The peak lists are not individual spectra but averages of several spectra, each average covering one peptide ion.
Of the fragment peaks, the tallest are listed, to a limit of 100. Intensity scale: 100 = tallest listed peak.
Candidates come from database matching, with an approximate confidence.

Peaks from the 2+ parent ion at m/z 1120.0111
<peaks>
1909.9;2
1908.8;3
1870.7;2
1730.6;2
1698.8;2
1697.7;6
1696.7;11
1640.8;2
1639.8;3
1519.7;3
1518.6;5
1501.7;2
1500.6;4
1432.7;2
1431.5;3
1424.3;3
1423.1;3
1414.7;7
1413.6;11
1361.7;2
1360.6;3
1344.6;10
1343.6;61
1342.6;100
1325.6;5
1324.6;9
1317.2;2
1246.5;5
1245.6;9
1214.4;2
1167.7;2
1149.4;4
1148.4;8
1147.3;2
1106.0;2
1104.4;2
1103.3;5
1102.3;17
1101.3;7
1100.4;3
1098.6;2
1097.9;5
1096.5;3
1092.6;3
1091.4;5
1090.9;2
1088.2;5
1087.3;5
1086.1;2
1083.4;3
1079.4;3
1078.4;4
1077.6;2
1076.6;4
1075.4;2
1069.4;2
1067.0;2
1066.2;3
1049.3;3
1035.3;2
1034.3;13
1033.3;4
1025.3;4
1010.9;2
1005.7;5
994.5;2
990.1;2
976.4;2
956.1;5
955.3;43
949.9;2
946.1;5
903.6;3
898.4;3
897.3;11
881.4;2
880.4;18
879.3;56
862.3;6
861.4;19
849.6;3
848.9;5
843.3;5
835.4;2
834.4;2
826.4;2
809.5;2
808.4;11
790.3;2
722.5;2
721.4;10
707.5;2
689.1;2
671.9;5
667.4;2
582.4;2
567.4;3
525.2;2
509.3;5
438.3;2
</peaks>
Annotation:
438.3 y4
509.3 y5
721.4 y7
808.4 y8
879.3 y9
1342.6 y14
671.9 y14^2+
1413.6 y15
1639.8 y17
1696.7 y18
848.9 y18^2+
1908.8 y20
955.3 y20^2+
1034.3 y22^2+
826.4 b9
897.3 b10
1360.6 b15
1431.5 b16
1518.6 b17
1730.6 b19
790.3 y8-H2O
861.4 y9-H2O
1324.6 y14-H2O
525.2 b6-H2O
1500.6 b17-H2O
1870.7 b21-H2O
1148.4 y12 or b13
1245.6 y13 or b14
722.5 y7 isotope
809.5 y8 isotope
880.4 y9 isotope
898.4 b10 isotope
1343.6 y14 isotope
1361.7 b15 isotope
1414.7 y15 isotope
1432.7 b16 isotope
1501.7 b17-H2O isotope
1519.7 b17 isotope
1640.8 y17 isotope
1697.7 y18 isotope
1909.9 y20 isotope
Potential peptides:
* TAGTPDGPEAPPGPDASPDASFGK | 99%
Modifications: none
Calculated mass: 2238.0077 Da
Protein match: Membrane-associated phosphatidylinositol transfer protein 1 (Pitpnm1, Q5U2N3)
Location: 284-307
Protein's organism: Rattus norvegicus
Order taken from the database: T1-A2, G3-T4, P5-D6, P8-E9, P11-D15, P18-D19, S21-K24

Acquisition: In terms of species, the sample is from Rattus norvegicus. Fragmentation technique: CID. The fragment scans are low resolution (about ±0.5 m/z).